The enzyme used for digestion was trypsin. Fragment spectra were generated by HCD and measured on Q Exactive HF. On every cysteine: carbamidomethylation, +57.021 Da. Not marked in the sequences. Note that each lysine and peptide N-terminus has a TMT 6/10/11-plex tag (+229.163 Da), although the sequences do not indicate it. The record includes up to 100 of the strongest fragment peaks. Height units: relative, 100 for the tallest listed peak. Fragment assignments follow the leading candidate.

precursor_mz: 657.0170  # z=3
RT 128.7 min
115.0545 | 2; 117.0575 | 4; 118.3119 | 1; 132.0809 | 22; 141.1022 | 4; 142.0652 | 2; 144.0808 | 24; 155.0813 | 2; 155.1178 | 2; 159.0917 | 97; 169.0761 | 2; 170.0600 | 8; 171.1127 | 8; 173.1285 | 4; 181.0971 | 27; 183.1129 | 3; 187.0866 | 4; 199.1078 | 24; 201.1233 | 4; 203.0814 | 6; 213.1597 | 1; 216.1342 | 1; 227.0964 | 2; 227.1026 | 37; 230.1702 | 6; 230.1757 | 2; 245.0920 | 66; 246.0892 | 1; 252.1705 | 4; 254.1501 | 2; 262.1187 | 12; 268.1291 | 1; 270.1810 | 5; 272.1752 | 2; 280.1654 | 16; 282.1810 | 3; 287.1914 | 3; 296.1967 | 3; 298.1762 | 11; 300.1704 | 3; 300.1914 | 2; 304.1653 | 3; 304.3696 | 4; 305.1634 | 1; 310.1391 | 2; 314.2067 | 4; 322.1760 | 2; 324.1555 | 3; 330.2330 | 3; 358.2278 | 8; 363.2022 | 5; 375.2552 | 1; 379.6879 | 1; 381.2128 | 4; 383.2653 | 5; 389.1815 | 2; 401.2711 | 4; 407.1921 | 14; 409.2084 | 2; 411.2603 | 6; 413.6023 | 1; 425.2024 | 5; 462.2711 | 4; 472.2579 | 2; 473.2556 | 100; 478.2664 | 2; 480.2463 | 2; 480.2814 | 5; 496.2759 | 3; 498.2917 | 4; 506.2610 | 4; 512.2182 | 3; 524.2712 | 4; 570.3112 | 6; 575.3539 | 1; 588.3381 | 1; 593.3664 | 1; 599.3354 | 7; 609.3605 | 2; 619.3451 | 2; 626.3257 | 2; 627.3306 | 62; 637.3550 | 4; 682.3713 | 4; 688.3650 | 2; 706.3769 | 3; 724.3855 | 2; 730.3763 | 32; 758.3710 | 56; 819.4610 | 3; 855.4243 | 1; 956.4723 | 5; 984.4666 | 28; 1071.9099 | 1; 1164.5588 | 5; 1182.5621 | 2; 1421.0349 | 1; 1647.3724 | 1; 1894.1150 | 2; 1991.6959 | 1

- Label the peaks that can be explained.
  y2: 262.1187
b1: 287.1914
b2: 358.2278
b3: 473.2556
b4: 570.3112
b5: 627.3306
b6: 758.3710
b7: 855.4243
b8: 984.4666
b10: 1182.5621
b10-H2O: 1164.5588
a2: 330.2330
a5: 599.3354
a6: 730.3763
a8: 956.4723
PG internal: 155.0813
PT-CO internal: 171.1127
TV-CO internal: 173.1285
PT-H2O internal: 181.0971
TV-H2O internal: 183.1129
PT internal: 199.1078
TV internal: 201.1233
VL internal: 213.1597
PE internal: 227.1026
LW-CO internal: 272.1752
PTV-H2O internal: 280.1654
VLS-H2O internal: 282.1810
TVL-H2O internal: 296.1967
PTV internal: 298.1762
LW internal: 300.1704
VLS internal: 300.1914
TVL internal: 314.2067
PEP internal: 324.1555
PTVL internal: 411.2603
PEPT internal: 425.2024
PTVLS internal: 498.2917
PGMPE internal: 512.2182
PEPTV internal: 524.2712
PEPTVL internal: 637.3550
immonium W: 159.0917
whole tag: 230.1702

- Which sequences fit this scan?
  GADPGMPEPTVLSLLWG
ID confidence: 99%

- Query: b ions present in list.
  b1, b2, b3, b4, b5, b6, b7, b8 and b10.

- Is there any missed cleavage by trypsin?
  Count: 0.

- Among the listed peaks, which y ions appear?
  y2.

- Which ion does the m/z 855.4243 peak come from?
  The signal at m/z 855.4243 is annotated b7: the first 7 residues (GADPGMP), charge 1+.